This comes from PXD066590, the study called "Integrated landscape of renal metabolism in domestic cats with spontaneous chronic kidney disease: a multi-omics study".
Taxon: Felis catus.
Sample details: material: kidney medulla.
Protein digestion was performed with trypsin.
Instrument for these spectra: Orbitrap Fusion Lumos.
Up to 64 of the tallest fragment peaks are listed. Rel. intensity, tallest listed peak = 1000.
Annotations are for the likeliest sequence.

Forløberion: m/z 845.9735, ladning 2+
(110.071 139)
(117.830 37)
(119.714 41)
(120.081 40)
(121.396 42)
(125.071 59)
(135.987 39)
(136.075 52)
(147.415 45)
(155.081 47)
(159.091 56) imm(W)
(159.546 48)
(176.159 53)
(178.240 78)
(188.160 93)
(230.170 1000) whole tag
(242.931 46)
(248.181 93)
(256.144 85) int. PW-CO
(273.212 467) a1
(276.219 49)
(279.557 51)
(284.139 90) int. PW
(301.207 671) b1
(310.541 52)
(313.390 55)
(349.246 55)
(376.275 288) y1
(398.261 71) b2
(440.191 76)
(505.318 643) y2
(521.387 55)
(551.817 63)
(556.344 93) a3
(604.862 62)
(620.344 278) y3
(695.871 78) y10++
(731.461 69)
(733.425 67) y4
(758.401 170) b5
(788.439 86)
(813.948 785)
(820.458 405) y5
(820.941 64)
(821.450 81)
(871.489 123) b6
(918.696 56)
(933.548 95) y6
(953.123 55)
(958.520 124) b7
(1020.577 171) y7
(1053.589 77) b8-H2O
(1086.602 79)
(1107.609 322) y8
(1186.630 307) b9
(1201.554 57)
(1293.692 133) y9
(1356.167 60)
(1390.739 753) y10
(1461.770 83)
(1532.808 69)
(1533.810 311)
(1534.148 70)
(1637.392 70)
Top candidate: (tmt)-APWSSLSIDEK(tmt)
Posterior probability: 99%
Mods: a TMT 6/10/11-plex tag on the N-terminus and a TMT 6/10/11-plex tag on K11
Bond coverage: 10 of 10
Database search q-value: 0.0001
Source protein: Cytochrome c oxidase subunit 4 (COX4I1, A0ABI7WGZ5)
Location: 77-87
Taxon: Felis catus
Precursor neutral mass: 1689.932 Da
Order not shown by the fragments: none